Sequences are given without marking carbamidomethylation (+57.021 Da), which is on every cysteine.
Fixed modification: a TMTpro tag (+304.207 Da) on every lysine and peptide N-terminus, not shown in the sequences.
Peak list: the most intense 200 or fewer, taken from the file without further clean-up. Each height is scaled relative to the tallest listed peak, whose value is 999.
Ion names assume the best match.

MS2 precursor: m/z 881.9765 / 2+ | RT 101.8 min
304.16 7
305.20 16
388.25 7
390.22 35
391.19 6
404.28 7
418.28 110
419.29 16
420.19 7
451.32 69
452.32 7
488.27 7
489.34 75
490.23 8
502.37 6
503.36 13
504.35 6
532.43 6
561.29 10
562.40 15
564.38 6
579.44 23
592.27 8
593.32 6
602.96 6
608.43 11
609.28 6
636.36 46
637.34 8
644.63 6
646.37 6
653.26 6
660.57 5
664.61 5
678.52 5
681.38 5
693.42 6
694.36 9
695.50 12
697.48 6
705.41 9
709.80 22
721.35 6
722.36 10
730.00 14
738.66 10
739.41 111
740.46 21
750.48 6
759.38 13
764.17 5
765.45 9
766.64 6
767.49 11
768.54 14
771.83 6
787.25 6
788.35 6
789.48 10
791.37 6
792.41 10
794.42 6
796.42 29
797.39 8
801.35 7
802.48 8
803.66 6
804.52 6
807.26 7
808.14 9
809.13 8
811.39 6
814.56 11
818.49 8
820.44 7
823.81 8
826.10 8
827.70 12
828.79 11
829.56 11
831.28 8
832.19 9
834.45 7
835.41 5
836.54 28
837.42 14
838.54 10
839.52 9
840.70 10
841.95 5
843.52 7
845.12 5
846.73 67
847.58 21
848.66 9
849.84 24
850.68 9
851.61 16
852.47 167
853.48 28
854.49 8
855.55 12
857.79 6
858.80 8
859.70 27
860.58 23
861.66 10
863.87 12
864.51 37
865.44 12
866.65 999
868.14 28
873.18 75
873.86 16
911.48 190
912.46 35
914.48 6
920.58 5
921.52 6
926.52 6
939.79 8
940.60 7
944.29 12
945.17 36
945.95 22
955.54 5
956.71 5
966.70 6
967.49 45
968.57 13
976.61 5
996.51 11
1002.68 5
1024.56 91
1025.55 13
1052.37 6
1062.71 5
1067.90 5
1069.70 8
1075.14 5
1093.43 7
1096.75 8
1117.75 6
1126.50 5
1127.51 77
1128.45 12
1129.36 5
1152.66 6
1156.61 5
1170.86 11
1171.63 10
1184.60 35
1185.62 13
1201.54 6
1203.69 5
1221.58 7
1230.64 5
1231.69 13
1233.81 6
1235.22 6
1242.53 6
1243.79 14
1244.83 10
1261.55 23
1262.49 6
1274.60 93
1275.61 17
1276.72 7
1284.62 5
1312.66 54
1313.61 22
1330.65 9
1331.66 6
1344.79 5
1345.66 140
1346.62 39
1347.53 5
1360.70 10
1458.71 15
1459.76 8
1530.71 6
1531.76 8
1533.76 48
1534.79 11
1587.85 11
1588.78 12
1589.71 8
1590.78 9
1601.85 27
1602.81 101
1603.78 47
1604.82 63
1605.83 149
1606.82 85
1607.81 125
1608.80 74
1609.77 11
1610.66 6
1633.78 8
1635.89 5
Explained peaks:
390.22 a1
418.28 b1
419.29 b1 M+1
451.32 y1
452.32 y1 M+1
489.34 b2
490.23 b2 M+1
579.44 y2
636.36 b3
637.34 b3 M+1
739.41 y3
740.46 y3 M+1
796.42 b4
797.39 b4 M+1
852.47 y4
853.48 y4 M+1
873.18 precursor-H2O^2
911.48 b5
912.46 b5 M+1
967.49 y5
968.57 y5 M+1
1024.56 b6
1025.55 b6 M+1
1127.51 y6
1128.45 y6 M+1
1184.60 b7
1185.62 b7 M+1
1274.60 y7
1275.61 y7 M+1
1312.66 b8
1313.61 b8 M+1
1345.66 y8
1346.62 y8 M+1
Leading candidate: LAFCDICQK [99%]
Precursor error: -1.0 ppm
Share of listed intensity explained: 35%
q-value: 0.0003
Source protein: RAF proto-oncogene serine/threonine-protein kinase (RAF1, P04049)
Residues: 149-157
Taxon: Homo sapiens
Order not fixed by the main ion series: none

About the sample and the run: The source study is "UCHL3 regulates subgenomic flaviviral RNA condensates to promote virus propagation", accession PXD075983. The biological material was derived from Homo sapiens. Sample conditions: strain: HEK293; material: streptavidin pulldown of cell lysate; extract: biotinylated proteins (BASU proximity labelling, streptavidin enrichment); mixed conditions: ZIKV sfRNA-BoxB or control RNA motif, Zika virus or mock infection. Proteins were digested with trypsin. Precursors were fragmented using CID; instrument: Q Exactive HF. Fragment tolerance: 0.5 m/z.